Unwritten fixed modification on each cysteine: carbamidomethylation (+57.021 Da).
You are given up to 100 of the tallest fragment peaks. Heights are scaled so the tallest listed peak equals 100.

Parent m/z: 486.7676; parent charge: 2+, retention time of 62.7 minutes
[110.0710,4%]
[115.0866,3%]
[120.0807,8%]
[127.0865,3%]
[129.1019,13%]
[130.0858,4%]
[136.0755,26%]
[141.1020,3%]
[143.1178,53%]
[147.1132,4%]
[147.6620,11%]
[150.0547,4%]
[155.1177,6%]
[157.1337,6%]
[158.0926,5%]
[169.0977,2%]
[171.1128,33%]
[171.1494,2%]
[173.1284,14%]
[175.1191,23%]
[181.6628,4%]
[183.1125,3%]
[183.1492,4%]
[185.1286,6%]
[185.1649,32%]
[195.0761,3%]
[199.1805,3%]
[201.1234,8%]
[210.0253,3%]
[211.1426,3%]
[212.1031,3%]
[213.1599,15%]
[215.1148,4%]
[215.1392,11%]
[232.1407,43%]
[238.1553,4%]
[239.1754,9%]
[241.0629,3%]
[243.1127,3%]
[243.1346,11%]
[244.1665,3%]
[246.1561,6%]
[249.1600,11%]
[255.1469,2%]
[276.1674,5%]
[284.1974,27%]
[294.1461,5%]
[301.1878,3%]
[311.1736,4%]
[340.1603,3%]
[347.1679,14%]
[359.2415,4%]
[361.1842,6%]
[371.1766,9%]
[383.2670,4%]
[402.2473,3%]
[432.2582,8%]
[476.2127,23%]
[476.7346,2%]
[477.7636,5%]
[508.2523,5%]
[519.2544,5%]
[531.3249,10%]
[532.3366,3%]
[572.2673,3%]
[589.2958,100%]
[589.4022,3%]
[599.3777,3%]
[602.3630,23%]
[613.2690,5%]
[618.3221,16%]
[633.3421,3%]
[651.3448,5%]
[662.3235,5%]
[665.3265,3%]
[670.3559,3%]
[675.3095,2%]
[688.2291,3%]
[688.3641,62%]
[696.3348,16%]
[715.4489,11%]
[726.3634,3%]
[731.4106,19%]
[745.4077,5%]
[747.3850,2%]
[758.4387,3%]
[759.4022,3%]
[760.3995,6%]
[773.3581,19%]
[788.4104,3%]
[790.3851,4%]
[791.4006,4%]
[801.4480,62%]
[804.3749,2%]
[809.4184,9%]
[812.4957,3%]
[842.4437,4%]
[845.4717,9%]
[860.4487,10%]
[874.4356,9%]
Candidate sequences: {"CPIAVLSGR": "90%"}
Modified residues: only the fixed ones | Error: -1.6 ppm | Share of listed intensity explained: 14% | Bonds covered: 7 of 8 | Source protein: Trehalose-phosphate phosphatase (otsB, P9WFZ5) | Species: Mycobacterium tuberculosis
Ion assignments: 232.1407 y_2, 602.3630 y_6, 175.1191 y_1, 715.4489 y_7, 531.3249 y_5, 371.1766 b_3, 432.2582 y_4, 477.7636 precursor-H2O(2+), 158.0926 y_1-NH3, 215.1148 y_2-NH3, 812.4957 y_8
Likely interfering peptide: AVLVLEDGR [z=2] - 171.1128 b_2, 284.1974 b_3, 347.1679 y_3, 383.2670 b_4, 476.2127 y_4, 589.2958 y_5, 688.3641 y_6, 801.4480 y_7

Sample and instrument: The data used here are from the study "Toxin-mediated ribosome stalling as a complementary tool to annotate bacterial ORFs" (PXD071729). The material is from Mycobacterium tuberculosis H37Rv. Peptides were produced with trypsin as the protease. MS instrument: Orbitrap Eclipse.